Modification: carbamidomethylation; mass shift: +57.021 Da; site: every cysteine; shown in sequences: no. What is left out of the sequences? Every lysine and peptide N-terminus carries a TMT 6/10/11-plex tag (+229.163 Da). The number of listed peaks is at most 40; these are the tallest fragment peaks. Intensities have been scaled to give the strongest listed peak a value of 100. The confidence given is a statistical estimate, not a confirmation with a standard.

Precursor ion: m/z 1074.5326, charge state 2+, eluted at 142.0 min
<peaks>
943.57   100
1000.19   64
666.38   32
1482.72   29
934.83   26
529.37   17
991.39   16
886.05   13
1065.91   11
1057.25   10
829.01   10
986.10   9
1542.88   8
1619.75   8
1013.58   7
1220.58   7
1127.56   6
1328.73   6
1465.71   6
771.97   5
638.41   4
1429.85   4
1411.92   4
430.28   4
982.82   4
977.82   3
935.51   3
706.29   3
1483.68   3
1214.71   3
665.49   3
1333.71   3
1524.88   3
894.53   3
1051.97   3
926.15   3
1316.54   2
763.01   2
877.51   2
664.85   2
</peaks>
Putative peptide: SIVHPSYNSNTLNNDIM
Conf.: almost certain
Also possible: none close
Precursor mass error: -0.6 ppm; Backbone bonds with an ion: 13 of 16; Organism: Bos taurus; Cleavage: one end was not made by the enzyme; Residues the ladder does not order: S1-I2, P5-Y7
Ion assignments: 943.57 b15++, 1000.19 b16++, 666.38 b4, 1482.72 y13, 529.37 b3, 886.05 b14++, 1065.91 precursor-H2O++, 829.01 b13++, 1542.88 b12, 1619.75 y14, 1013.58 b7, 1127.56 b8, 1328.73 b10, 1465.71 y13-NH3, 771.97 b12++, 638.41 a4, 1429.85 b11, 430.28 b2, 1483.68 y13 isotope, 1214.71 b9, 1524.88 b12-H2O, 664.85 b10++

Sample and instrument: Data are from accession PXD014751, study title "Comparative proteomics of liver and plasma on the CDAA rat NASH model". Species sampled: Rattus norvegicus. Sample details: strain: Han Wistar (RjHan:WI); time: 12 weeks on diet; diet: CDAA and CSAA animals mixed in one TMT plex. Proteolysis was carried out with trypsin. Which instrument and fragmentation? Orbitrap Fusion Lumos and CID. Fragments were measured at unit resolution, so match them within 0.5 m/z.